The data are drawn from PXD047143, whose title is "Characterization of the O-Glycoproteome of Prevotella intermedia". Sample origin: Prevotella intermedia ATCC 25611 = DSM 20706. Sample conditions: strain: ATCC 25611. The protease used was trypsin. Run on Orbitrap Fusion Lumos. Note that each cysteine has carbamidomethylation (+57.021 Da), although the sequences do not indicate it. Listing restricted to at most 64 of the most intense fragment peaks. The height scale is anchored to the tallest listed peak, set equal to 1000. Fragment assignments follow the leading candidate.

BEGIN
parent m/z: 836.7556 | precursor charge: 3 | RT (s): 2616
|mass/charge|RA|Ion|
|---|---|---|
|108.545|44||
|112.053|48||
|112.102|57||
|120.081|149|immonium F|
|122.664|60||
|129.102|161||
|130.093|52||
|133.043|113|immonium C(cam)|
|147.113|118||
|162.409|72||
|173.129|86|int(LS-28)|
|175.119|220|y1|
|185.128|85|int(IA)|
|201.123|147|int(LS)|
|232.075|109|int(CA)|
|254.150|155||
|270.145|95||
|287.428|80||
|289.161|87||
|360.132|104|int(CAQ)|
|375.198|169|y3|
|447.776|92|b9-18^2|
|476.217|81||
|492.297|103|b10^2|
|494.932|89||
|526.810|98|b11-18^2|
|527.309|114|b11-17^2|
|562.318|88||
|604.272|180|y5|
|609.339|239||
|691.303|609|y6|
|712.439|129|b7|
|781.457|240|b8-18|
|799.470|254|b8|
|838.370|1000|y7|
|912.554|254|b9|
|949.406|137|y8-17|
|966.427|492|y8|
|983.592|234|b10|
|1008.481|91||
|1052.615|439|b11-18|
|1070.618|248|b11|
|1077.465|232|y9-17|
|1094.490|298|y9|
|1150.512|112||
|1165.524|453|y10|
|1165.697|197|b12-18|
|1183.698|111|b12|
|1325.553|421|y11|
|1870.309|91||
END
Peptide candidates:
* KGVNLSLSIASICAQQFSNDAER (confident)
Calculated monoisotopic mass: 2507.2438 Da | Mass error: +0.5 ppm | Share of listed intensity explained: 81% | Source protein: Phosphoglycerate kinase (pgk, A0A2D3L615) | Residues: 276-298 | Neutral mass: 2507.245 Da | Order taken from the database: K1-L7, N19-D20, A21-E22